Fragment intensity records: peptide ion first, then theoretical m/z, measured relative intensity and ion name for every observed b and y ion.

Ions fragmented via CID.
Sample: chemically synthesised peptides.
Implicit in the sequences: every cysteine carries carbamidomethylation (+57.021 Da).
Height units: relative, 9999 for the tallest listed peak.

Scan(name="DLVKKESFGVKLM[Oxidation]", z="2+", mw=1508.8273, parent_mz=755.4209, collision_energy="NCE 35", peaks=[(229.118,625,"b2"),(279.137,1094,"y2"),(328.187,781,"b3"),(407.232,2344,"y3"),(456.282,156,"b4"),(502.774,156,"b9 2+"),(506.301,469,"y4"),(527.784,312,"y9 2+"),(552.308,156,"b10 2+"),(563.322,1562,"y5"),(584.377,1094,"b5"),(591.831,2968,"y10 2+"),(616.356,2656,"b11 2+"),(641.365,1719,"y11 2+"),(672.898,9999,"b12 2+"),(697.907,2812,"y12 2+"),(710.391,1406,"y6"),(713.419,1562,"b6"),(797.423,2500,"y7"),(800.451,781,"b7"),(926.465,2812,"y8"),(947.520,1250,"b8"),(1004.541,469,"b9"),(1054.560,4062,"y9"),(1103.609,3437,"b10"),(1182.655,937,"y10"),(1231.704,1406,"b11"),(1344.789,156,"b12")])

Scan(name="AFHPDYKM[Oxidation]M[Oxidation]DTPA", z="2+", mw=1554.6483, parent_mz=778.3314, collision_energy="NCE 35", peaks=[(288.155,1000,"y3"),(356.172,5297,"b3"),(568.251,1700,"b5"),(577.244,500,"b9 2+"),(600.749,1000,"y10 2+"),(634.757,1500,"b10 2+"),(669.279,6899,"y11 2+"),(685.281,8798,"b11 2+"),(697.253,600,"y6"),(731.315,1600,"b6"),(733.808,500,"b12 2+"),(742.813,700,"y12 2+"),(825.348,400,"y7"),(859.410,500,"b7"),(988.411,2099,"y8"),(1006.445,200,"b8"),(1103.438,500,"y9"),(1153.480,400,"b9"),(1200.491,9999,"y10"),(1268.507,1600,"b10"),(1369.555,3501,"b11")])

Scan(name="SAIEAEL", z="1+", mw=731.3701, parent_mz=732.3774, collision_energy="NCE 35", peaks=[(272.160,200,"b3"),(332.182,100,"y3"),(401.203,1200,"b4"),(461.224,600,"y4"),(472.240,3100,"b5"),(574.308,900,"y5"),(601.283,9999,"b6")])

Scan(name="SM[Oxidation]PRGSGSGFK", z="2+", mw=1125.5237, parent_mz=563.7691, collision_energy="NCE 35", peaks=[(438.235,3999,"y4"),(446.735,9999,"y9 2+"),(545.250,6000,"b5"),(833.357,3999,"b9"),(892.464,6000,"y9"),(980.425,9999,"b10")])

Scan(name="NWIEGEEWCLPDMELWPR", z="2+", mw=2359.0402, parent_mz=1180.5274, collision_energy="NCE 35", peaks=[(414.214,300,"b3"),(458.251,700,"y3"),(543.256,200,"b4"),(571.335,500,"y4"),(700.378,800,"y5"),(729.320,300,"b6"),(831.418,700,"y6"),(858.363,600,"b7"),(946.445,400,"y7"),(973.924,200,"y15 2+"),(1030.466,900,"y16 2+"),(1043.498,9999,"y8"),(1044.442,3999,"b8"),(1123.506,200,"y17 2+"),(1156.582,2400,"y9"),(1204.473,800,"b9"),(1316.613,3100,"y10"),(1317.557,3999,"b10"),(1414.610,100,"b11"),(1502.692,2300,"y11"),(1529.637,200,"b12"),(1631.734,1200,"y12"),(1660.677,400,"b13"),(1760.777,200,"y13"),(1789.720,400,"b14"),(1817.799,1000,"y14"),(1902.804,800,"b15"),(1946.841,600,"y15")])

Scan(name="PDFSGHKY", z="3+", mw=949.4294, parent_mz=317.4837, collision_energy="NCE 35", peaks=[(182.081,700,"y1"),(213.087,1100,"b2"),(224.121,1200,"y3 2+"),(252.632,300,"y4 2+"),(296.148,400,"y5 2+"),(310.176,700,"y2"),(360.155,900,"b3"),(369.682,4799,"y6 2+"),(385.185,1899,"b7 2+"),(427.196,9999,"y7 2+"),(447.187,1000,"b4"),(504.209,800,"b5"),(591.289,1200,"y5")])